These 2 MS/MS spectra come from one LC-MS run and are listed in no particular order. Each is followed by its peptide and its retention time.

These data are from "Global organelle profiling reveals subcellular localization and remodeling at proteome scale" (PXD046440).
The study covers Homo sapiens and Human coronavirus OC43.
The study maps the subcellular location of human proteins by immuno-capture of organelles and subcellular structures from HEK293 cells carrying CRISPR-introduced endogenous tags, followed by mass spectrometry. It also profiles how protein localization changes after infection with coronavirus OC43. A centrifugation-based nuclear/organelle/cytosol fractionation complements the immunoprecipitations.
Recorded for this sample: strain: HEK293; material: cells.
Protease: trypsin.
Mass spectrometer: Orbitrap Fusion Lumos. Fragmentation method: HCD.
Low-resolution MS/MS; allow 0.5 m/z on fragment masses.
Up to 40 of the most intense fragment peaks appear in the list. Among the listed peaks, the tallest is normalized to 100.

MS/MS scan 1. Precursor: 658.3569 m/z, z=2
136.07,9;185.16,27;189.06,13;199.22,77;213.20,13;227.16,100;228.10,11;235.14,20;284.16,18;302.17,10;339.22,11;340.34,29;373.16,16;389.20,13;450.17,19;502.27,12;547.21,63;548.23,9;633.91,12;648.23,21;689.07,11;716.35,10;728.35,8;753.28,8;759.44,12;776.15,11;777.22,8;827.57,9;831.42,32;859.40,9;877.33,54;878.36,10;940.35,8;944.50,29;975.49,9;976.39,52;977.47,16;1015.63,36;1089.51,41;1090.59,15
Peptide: ILIVTQTPHYM
Certainty: confident, 99%
Could also be: none
Fragment annotation: 136.07 [imm Y]; 199.22 [a2]; 227.16 [b2]; 340.34 [b3]; 450.17 [y3]; 502.27 [b9++]; 547.21 [y4]; 548.23 [y4 isotope]; 648.23 [y5]; 859.40 [y7-H2O]; 877.33 [y7]; 878.36 [y7 isotope]; 976.39 [y8]; 977.47 [y8 isotope]; 1089.51 [y9]; 1090.59 [y9 isotope]
tR = 42.8 min

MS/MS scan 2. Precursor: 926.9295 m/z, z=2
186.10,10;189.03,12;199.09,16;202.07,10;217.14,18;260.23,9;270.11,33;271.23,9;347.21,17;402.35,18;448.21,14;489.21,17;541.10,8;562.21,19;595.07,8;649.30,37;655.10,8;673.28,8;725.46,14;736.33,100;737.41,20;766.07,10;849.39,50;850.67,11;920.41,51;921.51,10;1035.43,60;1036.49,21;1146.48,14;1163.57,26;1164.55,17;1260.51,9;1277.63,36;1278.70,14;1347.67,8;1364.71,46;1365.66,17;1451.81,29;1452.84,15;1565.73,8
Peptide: DTANSSNQDALSSNTSLK
Certainty: confident, 99%
Could also be: none
Fragment annotation: 189.03 [a2]; 199.09 [b2-H2O]; 217.14 [b2]; 260.23 [y2]; 270.11 [b3-H2O]; 347.21 [y3]; 402.35 [b4]; 448.21 [y4]; 489.21 [b5]; 562.21 [y5]; 649.30 [y6]; 673.28 [b7-NH3]; 736.33 [y7]; 737.41 [y7 isotope]; 849.39 [y8]; 920.41 [y9]; 921.51 [y9 isotope]; 1035.43 [y10]; 1036.49 [y10 isotope]; 1146.48 [y11-NH3]; 1163.57 [y11]; 1164.55 [y11 isotope]; 1260.51 [y12-NH3]; 1277.63 [y12]; 1278.70 [y12 isotope]; 1347.67 [y13-NH3]; 1364.71 [y13]; 1365.66 [y13 isotope]; 1451.81 [y14]; 1452.84 [y14 isotope]; 1565.73 [y15]
tR = 22.8 min